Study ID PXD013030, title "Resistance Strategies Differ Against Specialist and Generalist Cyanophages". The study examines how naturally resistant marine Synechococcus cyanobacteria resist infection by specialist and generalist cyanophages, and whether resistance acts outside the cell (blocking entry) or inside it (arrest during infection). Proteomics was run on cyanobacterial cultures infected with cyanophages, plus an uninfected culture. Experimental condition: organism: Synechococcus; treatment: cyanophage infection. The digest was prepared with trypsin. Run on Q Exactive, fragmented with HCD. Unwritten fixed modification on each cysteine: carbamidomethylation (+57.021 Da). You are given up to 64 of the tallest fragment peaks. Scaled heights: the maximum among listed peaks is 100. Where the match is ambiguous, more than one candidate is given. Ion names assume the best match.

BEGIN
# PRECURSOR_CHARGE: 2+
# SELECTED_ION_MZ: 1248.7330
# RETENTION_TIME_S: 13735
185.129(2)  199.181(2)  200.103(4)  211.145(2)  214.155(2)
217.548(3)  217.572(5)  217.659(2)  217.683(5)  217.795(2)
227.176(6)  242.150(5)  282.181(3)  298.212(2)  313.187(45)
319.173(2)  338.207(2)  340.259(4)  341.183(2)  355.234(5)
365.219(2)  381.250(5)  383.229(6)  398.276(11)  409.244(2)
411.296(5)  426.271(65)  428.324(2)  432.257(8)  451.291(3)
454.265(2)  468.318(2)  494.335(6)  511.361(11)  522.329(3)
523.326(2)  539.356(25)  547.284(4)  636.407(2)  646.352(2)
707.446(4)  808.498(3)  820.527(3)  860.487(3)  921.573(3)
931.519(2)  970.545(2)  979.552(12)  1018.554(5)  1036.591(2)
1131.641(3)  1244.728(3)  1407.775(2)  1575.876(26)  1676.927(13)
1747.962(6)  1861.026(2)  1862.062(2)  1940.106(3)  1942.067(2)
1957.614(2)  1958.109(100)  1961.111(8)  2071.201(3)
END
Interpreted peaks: b2 = 185.129, internal LI-CO = 199.181, internal AQ = 200.103, internal IP = 211.145, internal QL-CO = 214.155, internal LI = 227.176, internal QL = 242.150, internal PLA = 282.181, b3 = 313.187, y3 = 319.173, internal ATPA = 341.183, internal QLI = 355.234, internal PLAT = 383.229, a4 = 398.276, b4-NH3 = 409.244, b4 = 426.271, y4 = 432.257, a5 = 511.361, b5-NH3 = 522.329, b5 = 539.356, y5 = 547.284, b6 = 636.407, y6 = 646.352, b8 = 820.527, y8 = 860.487, b9 = 921.573, y9 = 931.519, y19-H2O²⁺ = 970.545, y19²⁺ = 979.552, y10 = 1018.554, y11 = 1131.641, y12 = 1244.728, y13 = 1407.775, y15 = 1575.876, y16 = 1676.927, y17 = 1747.962, y18 = 1861.026, y19-H2O = 1940.106, y19 = 1958.109, y20 = 2071.201
Possible peptides:
1. IAQLIPLATPAYLLSATLVDLGSR, high
Modifications: none | Formula: C115H194N28O33 | Share of listed intensity explained: 84% | Bond coverage: 18 of 23 | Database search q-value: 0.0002 | Observed mass: 2495.451 Da | Order not shown by the fragments: I1-A2, P10-A11, T17-L18, G22-R24